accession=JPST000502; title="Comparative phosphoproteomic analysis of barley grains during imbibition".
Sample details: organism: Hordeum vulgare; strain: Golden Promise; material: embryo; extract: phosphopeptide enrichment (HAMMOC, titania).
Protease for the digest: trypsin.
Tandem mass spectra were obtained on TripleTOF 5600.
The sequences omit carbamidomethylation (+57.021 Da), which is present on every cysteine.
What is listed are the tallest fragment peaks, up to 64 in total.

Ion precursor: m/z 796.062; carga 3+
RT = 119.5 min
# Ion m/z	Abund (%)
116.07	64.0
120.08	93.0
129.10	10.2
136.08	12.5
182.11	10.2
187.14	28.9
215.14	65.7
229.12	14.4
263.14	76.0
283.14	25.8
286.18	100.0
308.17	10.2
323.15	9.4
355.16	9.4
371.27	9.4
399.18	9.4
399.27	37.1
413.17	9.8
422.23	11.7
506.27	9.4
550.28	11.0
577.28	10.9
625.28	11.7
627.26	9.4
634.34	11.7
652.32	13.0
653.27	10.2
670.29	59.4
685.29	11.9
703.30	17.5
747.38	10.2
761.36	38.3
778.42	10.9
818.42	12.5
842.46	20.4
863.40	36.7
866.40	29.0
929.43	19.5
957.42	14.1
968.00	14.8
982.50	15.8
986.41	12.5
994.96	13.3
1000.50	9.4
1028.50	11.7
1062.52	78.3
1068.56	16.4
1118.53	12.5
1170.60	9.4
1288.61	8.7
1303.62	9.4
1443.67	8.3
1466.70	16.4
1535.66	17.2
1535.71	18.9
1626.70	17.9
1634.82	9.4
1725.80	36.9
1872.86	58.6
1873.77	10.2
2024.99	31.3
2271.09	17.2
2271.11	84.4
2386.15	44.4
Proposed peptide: TLALPGQCNLPTIHGGAYCVFP
Assignment confidence: probable, 90%
Also possible: nothing close
PTMs: only the fixed ones; Formula: C107H164N28O30S2; Theoretical neutral mass: 2385.1610 Da; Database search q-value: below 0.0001; Observed mass: 2385.164 Da; Residues whose order the peaks leave open: T1-L2, P5-L10, P11-A17, Y18-C19
Ions assigned: 116.07 y1; 263.14 y2; 685.29 y5; 215.14 b2; 286.18 b3; 399.27 b4; 1068.56 b10; 2024.99 b19; 1062.52 b20++; 2271.11 b21; 1872.86 y17-H2O; 778.42 b15-H2O++; 187.14 a2; 283.14 PGQ internal; 323.15 HGGA internal; 120.08 imm F; 136.08 imm Y